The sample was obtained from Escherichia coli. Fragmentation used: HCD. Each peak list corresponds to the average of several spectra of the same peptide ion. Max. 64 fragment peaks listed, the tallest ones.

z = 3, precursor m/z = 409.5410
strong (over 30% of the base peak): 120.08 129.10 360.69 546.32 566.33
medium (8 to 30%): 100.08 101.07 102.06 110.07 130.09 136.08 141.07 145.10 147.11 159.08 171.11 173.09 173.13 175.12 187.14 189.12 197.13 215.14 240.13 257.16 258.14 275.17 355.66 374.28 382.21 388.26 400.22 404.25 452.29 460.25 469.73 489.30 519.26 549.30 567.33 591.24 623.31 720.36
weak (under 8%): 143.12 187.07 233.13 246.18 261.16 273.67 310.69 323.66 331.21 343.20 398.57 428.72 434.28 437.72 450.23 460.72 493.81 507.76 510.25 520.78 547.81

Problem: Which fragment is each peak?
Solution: 129.10 y1-H2O; 120.08 Imm-F; 147.11 y1; 489.30 y4; 130.09 y1-NH3; 258.14 y2-NH3; 102.06 Imm-E; 159.08 a2; 257.16 y2-H2O; 275.17 y2; 101.07 Imm-Q; 388.26 y3; 591.24 b5; 343.20 internal TIQ; 187.07 b2; 520.78 y8++

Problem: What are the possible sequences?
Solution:
1. GEKM(+15.99)EFTIQK 99%

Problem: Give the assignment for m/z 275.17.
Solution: m/z 275.17 is due to y2, that is, the last 2 residues (QK), charge 1+.

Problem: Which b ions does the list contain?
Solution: b2 and b5.

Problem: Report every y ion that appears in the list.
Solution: y1, y2, y3, y4 and y8.

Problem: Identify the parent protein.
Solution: Ribosomal RNA small subunit methyltransferase E (rsmE, P0AGL7), residues 89 to 98.